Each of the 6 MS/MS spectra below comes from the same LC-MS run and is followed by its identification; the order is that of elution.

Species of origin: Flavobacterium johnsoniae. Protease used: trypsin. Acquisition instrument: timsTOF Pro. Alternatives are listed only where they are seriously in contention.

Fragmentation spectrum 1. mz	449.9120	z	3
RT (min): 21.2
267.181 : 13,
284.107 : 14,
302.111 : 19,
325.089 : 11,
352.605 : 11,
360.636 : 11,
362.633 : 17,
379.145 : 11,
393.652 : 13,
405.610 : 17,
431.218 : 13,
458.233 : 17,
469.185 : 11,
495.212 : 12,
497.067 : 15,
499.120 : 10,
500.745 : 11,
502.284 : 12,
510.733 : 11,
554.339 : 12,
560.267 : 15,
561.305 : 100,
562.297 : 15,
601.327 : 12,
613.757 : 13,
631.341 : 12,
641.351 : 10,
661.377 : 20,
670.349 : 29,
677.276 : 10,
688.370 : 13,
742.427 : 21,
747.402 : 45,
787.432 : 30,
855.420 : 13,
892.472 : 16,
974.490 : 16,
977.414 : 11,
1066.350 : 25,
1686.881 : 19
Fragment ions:
- 561.305: y4
- 747.402: y6 +SV
- 601.327: b6
- 688.370: b7 +S
- 787.432: b8 +V
- 458.233: y8-H2O++
- 670.349: b7-H2O
Candidates:
1) KKGTGESVWDIK 90%

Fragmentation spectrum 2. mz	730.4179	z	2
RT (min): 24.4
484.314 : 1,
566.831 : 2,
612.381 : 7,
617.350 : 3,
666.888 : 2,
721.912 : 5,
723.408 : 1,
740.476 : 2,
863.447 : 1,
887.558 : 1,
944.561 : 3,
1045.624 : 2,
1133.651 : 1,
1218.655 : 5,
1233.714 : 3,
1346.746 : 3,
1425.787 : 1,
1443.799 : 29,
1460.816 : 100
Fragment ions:
- 863.447: y8
- 1218.655: y11 +IEL
- 1346.746: y12 +K
- 484.314: b4
- 721.912: p-NH3++
Candidates:
1) IKIELSKDVDATK 90%

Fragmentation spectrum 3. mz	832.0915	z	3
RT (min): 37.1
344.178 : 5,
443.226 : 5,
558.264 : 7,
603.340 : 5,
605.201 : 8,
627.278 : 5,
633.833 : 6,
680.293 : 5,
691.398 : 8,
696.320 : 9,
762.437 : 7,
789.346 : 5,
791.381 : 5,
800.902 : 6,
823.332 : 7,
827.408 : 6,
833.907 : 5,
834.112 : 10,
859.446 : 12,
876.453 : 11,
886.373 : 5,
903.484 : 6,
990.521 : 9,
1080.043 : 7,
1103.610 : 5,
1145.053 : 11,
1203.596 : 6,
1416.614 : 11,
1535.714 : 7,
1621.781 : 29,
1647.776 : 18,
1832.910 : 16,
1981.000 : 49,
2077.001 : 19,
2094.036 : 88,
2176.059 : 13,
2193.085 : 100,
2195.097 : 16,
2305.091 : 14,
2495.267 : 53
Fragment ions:
- 691.398: y6
- 762.437: y7 +A
- 990.521: y9 +NN
- 1103.610: y10 +L
- 633.833: y11++ +Y
- 859.446: y15++
- 1832.910: y16 +D
- 2094.036: y18 +NF
- 2193.085: y19 +V
- 558.264: b10++
- 696.320: b12++ +LY
- 2077.001: y18-NH3
- 2176.059: y19-NH3
- 800.902: b14-H2O++
Candidates:
1) TSIVNFDNHSLYLNNATDLSKK 90%

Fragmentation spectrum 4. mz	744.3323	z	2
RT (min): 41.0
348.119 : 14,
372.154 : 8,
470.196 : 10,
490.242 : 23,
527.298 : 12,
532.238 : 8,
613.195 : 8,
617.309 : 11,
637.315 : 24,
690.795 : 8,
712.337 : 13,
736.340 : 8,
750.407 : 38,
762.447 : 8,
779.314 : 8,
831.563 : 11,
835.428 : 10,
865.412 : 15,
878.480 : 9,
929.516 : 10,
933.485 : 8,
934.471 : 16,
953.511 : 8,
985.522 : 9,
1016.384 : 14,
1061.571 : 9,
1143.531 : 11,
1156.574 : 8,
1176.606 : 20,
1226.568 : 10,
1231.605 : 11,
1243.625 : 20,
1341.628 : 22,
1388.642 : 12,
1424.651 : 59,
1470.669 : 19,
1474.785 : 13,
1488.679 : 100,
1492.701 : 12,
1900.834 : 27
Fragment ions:
- 490.242: y3 +WER
- 637.315: y4 +F
- 750.407: y5 +L
- 865.412: y6 +D
- 1226.568: y9-NH3
- 712.337: p-CH4SO++
Candidates:
1) M[Oxidation]PTYNDLFWER 90%

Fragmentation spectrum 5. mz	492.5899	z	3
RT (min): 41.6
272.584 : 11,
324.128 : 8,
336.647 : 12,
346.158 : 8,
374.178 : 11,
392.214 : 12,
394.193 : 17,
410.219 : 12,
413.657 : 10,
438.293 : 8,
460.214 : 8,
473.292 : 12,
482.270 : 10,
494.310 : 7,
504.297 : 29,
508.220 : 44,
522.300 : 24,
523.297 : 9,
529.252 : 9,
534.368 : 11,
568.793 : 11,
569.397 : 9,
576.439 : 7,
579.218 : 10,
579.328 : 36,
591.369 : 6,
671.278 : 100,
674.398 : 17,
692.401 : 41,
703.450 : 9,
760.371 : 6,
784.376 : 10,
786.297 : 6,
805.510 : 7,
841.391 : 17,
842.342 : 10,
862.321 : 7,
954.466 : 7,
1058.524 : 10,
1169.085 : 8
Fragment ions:
- 508.220: y4
- 671.278: y5 +Y
- 784.376: y6 +L
- 841.391: y7 +G
- 954.466: y8 +L
- 522.300: b5
- 692.401: b7 +LG
- 568.793: y10-H2O++
- 504.297: b5-H2O
- 674.398: b7-H2O
Candidates:
1) IHASILGLYDSMR 90%

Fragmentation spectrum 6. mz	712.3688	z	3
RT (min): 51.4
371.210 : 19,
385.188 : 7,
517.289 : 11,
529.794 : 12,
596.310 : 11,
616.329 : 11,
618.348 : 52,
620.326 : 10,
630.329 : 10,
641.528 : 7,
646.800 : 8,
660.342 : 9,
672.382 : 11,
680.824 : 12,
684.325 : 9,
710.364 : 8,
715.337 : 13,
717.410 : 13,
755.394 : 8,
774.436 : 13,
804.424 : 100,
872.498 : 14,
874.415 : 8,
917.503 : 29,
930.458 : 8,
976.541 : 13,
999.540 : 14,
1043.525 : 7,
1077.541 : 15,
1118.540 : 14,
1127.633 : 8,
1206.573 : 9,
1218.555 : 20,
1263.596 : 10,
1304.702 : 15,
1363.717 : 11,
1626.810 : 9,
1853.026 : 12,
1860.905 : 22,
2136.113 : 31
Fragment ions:
- 517.289: y4
- 618.348: y5 +T
- 804.424: y6 +W
- 917.503: y7 +I
- 1077.541: y8 +C[Carbamidomethyl]
- 1206.573: y9 +E
- 1263.596: y10 +G
- 930.458: y15++
- 660.342: b5
- 872.498: b7 +LV
- 529.794: b9++ +GE
Candidates:
1) FKTPWLVGEC[Carbamidomethyl]IWTQELK 99%